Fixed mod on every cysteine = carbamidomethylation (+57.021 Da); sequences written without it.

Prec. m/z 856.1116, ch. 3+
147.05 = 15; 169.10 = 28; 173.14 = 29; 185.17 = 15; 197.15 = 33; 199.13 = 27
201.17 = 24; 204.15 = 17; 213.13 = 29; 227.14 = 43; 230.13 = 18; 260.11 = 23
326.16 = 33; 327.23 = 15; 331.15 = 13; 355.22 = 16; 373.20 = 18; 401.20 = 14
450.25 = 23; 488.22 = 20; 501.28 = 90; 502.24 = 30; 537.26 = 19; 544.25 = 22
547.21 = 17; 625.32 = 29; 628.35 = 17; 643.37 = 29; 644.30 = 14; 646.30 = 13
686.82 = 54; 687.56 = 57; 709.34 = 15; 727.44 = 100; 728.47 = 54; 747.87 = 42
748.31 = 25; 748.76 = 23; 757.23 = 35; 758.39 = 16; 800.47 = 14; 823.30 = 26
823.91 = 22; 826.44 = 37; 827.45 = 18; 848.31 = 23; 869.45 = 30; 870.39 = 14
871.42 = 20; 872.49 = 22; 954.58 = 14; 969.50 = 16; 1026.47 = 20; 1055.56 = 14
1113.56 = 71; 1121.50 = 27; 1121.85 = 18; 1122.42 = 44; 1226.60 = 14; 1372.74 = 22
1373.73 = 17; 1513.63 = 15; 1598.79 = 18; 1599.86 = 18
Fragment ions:
- y1, 147.05
- a2, 169.10
- b2, 197.15
- y2, 260.11
- b3, 326.16
- y5, 501.28
- y5 13C, 502.24
- y18³⁺, 643.37
- b12²⁺, 646.30
- y13²⁺, 686.82
- y7-H2O or y20-H2O³⁺, 709.34
- y7, 727.44
- y7 13C, 728.47
- y23³⁺, 823.30
- y8, 826.44
- y8 13C, 827.45
- b8, 869.45
- b8 13C, 870.39
- b16²⁺, 871.42
- y9, 954.58
- y10, 1055.56
- y21²⁺, 1121.50
- y13, 1372.74
- y13 13C, 1373.73
- y15, 1598.79
- y15 13C, 1599.86
Proposed sequence: VPEPGCTKVPEPGYTKVPEPGSIK
Estimated probability: 0.99
Alternatives: n/a
Molecular formula: C115H184N28O36S | Error: -0.7 ppm | Intensity explained: 46% | Bond coverage: 15 of 23 | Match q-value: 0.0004 | Protein: Small proline-rich protein 3 (SPRR3, Q9UBC9) | Protein positions: 93-116 | Organism: Homo sapiens | Precursor neutral mass: 2565.313 Da | Order taken from the database: P4-C6, T7-K8, P10-E11, G13-Y14, P18-E19, P20-S22

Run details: The sample comes from Homo sapiens. The digest was prepared with trypsin. Fragment tolerance: 0.5 m/z.